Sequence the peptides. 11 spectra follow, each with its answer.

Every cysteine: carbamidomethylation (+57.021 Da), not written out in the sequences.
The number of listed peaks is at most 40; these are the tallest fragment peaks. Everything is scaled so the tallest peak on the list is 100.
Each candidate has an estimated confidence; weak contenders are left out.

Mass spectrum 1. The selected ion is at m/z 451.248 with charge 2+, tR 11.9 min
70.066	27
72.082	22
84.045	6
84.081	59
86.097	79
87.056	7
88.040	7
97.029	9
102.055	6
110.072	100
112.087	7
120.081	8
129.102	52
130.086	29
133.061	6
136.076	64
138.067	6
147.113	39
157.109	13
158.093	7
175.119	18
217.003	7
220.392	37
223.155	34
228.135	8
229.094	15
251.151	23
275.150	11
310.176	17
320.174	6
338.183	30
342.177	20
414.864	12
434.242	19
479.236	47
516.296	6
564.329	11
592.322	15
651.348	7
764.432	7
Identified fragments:
Imm-K-NH3 84.081
Imm-L/I 86.097
Imm-N 87.056
Imm-H 110.072
y1-H2O 129.102
y1-NH3 130.086
Imm-Y 136.076
y1 147.113
a2 223.155
IN internal 228.135
NN internal 229.094
b2 251.151
y2 310.176
INN internal 342.177
b4 479.236
a5 564.329
b5 592.322
y5 651.348
y6 764.432
Sequence: HINNIYK - confident, 98%

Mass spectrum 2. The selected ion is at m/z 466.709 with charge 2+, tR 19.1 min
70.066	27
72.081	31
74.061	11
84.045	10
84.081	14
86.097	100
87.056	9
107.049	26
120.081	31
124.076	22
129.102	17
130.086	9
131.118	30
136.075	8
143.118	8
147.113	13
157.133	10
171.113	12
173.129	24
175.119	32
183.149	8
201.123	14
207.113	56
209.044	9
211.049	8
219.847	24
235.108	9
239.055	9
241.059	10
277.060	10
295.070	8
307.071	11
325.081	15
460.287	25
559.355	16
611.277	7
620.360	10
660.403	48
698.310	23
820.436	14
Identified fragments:
Imm-F 120.081
y1 175.119
a2 207.113
b2 235.108
y5 611.277
y6 698.310
Sequence: SFSSSFDR - probable, 90%

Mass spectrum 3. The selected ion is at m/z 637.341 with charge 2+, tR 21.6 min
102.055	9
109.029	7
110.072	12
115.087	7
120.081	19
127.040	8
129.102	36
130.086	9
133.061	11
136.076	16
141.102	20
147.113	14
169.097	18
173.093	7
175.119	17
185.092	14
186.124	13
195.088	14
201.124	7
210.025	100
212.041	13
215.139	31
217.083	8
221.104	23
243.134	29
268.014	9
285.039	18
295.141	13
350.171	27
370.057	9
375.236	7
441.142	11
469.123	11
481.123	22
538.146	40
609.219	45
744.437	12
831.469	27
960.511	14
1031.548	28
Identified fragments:
Imm-E 102.055
y1 175.119
a2 215.139
b2 243.134
y3 375.236
y7 744.437
y8 831.469
y9 960.511
y10 1031.548
Sequence: LEAESGAQISIR - confident, 99%

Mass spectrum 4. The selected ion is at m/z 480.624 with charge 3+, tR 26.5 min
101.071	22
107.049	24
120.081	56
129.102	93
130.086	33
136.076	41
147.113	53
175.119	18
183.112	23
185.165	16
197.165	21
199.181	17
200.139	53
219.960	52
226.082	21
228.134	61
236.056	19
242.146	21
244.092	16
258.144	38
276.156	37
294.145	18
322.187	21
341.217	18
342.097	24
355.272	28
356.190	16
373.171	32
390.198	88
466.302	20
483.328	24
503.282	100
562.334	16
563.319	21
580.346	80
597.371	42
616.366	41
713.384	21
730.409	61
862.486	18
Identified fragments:
Imm-Q 101.071
y1-H2O 129.102
y1-NH3 130.086
y1 147.113
NI-CO internal 200.139
NE-H2O internal 226.082
NI internal 228.134
NE internal 244.092
y2-H2O 258.144
y2 276.156
INI internal 341.217
b3 355.272
LQN internal 356.190
y3-NH3 373.171
y3 390.198
b4-NH3 466.302
b4 483.328
y4 503.282
b5-NH3 580.346
b5 597.371
y5 616.366
y6-NH3 713.384
y6 730.409
Sequence: KLLQNINILNEK - confident, 99%

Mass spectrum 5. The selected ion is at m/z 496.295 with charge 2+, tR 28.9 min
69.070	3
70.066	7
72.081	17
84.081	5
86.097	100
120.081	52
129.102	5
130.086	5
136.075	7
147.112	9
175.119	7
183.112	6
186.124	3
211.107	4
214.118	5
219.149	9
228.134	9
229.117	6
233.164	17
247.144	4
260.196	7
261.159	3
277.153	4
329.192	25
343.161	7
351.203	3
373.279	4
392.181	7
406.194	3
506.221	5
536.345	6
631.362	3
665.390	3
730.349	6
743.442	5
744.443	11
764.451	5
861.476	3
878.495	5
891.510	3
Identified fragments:
Imm-V 72.081
Imm-K-NH3 84.081
Imm-L/I 86.097
y1-H2O 129.102
y1-NH3 130.086
Imm-Y 136.075
y1 147.112
NV-CO internal 186.124
b2-NH3 211.107
NV internal 214.118
b2 228.134
VE internal 229.117
y2 260.196
YL internal 277.153
NVE internal 343.161
y3 373.279
VEY internal 392.181
EYL internal 406.194
NVEY internal 506.221
y4 536.345
y5 665.390
y6 764.451
y7-NH3 861.476
y7 878.495
Sequence: INVEYLIK - confident, 98%

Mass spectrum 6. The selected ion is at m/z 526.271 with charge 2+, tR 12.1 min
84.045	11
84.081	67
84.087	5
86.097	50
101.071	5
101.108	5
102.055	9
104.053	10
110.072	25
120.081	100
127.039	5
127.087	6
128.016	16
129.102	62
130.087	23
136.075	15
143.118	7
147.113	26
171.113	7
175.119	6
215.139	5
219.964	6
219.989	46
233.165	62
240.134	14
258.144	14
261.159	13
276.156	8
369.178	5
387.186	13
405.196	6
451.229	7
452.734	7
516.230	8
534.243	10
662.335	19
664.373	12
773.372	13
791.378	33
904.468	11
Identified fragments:
Imm-E-H2O 84.045
Imm-K-NH3 84.081
Imm-L/I 86.097
Imm-K 101.108
Imm-E 102.055
Imm-F 120.081
y1-H2O 129.102
y1-NH3 130.087
y1 147.113
a2 233.165
y2-H2O 258.144
b2 261.159
y2 276.156
y3-H2O 387.186
y3 405.196
y7^2 452.734
y4-H2O 516.230
y4 534.243
y5 662.335
y6-H2O 773.372
y6 791.378
y7 904.468
Sequence: FLEKEEEK - confident, 99%

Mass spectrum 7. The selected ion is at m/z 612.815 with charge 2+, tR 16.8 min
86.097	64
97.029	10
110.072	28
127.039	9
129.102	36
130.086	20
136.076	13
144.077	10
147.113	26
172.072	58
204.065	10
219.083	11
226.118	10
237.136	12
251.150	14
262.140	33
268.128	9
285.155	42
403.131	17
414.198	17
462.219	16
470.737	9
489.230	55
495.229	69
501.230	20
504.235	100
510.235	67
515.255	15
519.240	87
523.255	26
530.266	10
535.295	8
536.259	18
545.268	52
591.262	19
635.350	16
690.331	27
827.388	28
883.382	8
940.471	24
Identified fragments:
Imm-L/I 86.097
Imm-H 110.072
y1-H2O 129.102
y1-NH3 130.086
a2 144.077
y1 147.113
b2 172.072
y2 262.140
b3-NH3 268.128
b3 285.155
y7^2 414.198
y4 462.219
y8^2 470.737
b5 535.295
y5 591.262
y6 690.331
y7 827.388
y8 940.471
Sequence: NGILHVEAEDK - confident, 99%

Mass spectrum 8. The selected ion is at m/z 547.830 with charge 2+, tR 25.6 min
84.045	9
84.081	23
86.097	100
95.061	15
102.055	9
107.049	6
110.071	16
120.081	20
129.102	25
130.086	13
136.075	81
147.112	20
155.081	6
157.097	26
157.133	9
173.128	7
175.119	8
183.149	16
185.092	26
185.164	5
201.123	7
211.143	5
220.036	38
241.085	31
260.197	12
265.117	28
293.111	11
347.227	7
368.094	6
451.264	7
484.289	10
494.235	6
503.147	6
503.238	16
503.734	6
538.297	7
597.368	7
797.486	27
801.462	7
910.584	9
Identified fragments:
Imm-K-NH3 84.081
Imm-L/I 86.097
Imm-H 110.071
y1-H2O 129.102
y1-NH3 130.086
y1 147.112
a2 157.097
b2 185.092
y2 260.197
y3 347.227
SILH internal 451.264
y4 484.289
y5 597.368
y7 797.486
y8 910.584
Sequence: SPISILHSIK - confident, 99%

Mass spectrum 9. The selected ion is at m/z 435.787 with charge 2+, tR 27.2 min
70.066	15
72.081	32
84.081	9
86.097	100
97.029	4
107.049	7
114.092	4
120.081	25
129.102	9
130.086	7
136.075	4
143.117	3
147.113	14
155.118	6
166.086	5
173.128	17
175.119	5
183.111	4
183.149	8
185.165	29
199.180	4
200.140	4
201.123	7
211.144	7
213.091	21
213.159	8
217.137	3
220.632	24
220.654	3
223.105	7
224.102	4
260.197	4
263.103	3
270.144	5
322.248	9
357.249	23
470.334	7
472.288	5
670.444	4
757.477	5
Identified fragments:
Imm-P 70.066
Imm-K-NH3 84.081
Imm-L/I 86.097
y1-H2O 129.102
y1-NH3 130.086
y1 147.113
a2 173.128
b2-H2O 183.111
LP-CO internal 183.149
b2 201.123
LP internal 211.144
y2 260.197
b3-H2O 270.144
y3 357.249
y4 470.334
y6 670.444
y7 757.477
Sequence: LSSILPIK - confident, 99%

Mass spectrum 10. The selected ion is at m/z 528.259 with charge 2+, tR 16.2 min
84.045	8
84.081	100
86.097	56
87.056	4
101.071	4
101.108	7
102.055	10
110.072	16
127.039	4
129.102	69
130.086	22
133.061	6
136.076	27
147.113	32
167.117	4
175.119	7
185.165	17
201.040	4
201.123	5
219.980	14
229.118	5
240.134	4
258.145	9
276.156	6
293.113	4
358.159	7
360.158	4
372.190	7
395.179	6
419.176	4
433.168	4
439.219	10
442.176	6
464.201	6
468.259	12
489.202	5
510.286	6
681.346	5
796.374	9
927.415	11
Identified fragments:
Imm-E-H2O 84.045
Imm-K-NH3 84.081
Imm-L/I 86.097
a1 101.108
Imm-E 102.055
y1-H2O 129.102
y1-NH3 130.086
Imm-Y 136.076
y1 147.113
y2-H2O 258.145
y2 276.156
DLE internal 358.159
MDL internal 360.158
y3 439.219
MDLE internal 489.202
y5 681.346
y6 796.374
y7 927.415
Sequence: KMDLEYEK - confident, 99%

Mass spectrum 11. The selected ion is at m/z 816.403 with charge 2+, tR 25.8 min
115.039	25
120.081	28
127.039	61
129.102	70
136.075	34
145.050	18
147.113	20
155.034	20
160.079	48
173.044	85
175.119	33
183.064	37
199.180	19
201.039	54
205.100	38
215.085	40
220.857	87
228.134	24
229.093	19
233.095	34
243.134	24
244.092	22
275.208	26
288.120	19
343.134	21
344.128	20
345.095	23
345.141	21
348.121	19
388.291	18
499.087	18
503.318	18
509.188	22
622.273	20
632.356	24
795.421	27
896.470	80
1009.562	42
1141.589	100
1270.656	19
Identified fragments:
Imm-F 120.081
y1-H2O 129.102
Imm-Y 136.075
y1 147.113
a2 205.100
b2-H2O 215.085
b2 233.095
y2 275.208
b3-H2O 344.128
TEN internal 345.141
y3 388.291
y4 503.318
TYED internal 509.188
y5 632.356
y6 795.421
y7 896.470
y8 1009.562
y10 1270.656
Sequence: MTENFITYEDIKK - confident, 99%

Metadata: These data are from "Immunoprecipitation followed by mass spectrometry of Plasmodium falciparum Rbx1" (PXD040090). Organism of origin: Plasmodium falciparum 3D7. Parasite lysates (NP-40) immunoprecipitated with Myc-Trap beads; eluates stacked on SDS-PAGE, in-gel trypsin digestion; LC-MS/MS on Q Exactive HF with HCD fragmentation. The digesting enzyme was trypsin. MS instrument: Q Exactive HF | fragmentation: HCD.